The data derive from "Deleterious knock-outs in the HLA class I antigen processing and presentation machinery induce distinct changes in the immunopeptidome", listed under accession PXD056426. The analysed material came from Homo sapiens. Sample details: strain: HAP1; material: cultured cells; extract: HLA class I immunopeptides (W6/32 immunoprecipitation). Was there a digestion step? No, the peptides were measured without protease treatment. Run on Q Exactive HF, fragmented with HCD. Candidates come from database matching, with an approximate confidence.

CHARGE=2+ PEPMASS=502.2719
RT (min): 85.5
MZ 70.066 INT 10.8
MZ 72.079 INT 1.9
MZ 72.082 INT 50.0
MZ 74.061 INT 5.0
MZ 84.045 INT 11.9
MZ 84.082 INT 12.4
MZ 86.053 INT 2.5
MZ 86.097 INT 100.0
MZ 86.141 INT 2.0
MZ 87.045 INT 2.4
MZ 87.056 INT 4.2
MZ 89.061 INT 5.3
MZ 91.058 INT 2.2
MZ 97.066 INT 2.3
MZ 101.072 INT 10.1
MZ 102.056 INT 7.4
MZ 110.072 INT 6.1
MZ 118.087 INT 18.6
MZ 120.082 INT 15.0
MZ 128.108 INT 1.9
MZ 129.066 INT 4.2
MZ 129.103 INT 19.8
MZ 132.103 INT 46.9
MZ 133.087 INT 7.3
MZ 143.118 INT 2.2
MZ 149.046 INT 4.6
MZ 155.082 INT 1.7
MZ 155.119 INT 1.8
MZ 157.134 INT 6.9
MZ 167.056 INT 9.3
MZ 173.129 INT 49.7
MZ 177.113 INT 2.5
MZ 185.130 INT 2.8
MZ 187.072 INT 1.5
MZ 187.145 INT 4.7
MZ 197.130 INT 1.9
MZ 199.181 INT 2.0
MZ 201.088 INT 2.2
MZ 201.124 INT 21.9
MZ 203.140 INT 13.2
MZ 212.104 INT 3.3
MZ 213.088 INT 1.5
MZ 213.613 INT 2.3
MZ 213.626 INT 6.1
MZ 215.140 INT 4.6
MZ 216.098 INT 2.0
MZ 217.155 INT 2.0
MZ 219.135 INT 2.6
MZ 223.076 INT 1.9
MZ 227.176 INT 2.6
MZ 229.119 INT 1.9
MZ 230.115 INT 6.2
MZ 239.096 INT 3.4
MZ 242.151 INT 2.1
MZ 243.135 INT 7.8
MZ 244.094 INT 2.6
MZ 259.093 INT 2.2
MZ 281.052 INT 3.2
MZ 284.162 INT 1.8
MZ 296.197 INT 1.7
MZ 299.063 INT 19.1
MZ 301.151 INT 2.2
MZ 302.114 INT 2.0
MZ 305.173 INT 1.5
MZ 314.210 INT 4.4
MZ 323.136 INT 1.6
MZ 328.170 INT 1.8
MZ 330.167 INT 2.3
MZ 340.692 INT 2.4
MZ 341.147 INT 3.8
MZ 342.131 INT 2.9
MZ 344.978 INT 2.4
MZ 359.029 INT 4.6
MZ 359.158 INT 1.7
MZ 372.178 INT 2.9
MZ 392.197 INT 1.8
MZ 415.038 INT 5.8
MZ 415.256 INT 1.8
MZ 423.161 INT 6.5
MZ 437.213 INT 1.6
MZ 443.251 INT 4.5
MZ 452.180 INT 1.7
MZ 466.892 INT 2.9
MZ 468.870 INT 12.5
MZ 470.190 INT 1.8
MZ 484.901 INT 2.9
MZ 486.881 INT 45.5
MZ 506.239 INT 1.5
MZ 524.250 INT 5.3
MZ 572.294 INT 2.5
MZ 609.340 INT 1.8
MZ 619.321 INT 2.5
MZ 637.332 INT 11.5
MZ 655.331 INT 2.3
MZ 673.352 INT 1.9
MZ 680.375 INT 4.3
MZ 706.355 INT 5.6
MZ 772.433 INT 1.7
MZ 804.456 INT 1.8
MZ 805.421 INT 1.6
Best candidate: SLLEETQAI [0.99]
Modified residues: none | Formula: C43H74N10O17 | Matched intensity: 41% | Bonds covered: 6 of 8 | Protein: Centrosomal protein of 85 kDa (CEP85, Q6P2H3) | Protein positions: 518-526 | Precursor neutral mass: 1002.529 Da | Order not shown by the fragments: S1-L2, T6-Q7
Fragment annotation:
74.061  T immonium
84.045  E-18 immonium
86.097  L/I immonium
101.072  Q immonium
102.056  E immonium
132.103  y1
173.129  a2
185.130  y2-18
201.124  b2
203.140  y2
296.197  b3-18
301.151  internal-TQA
314.210  b3
341.147  internal-ETQ-18
359.158  internal-ETQ
372.178  internal-LEE
415.256  a4
443.251  b4
572.294  b5
655.331  b6-18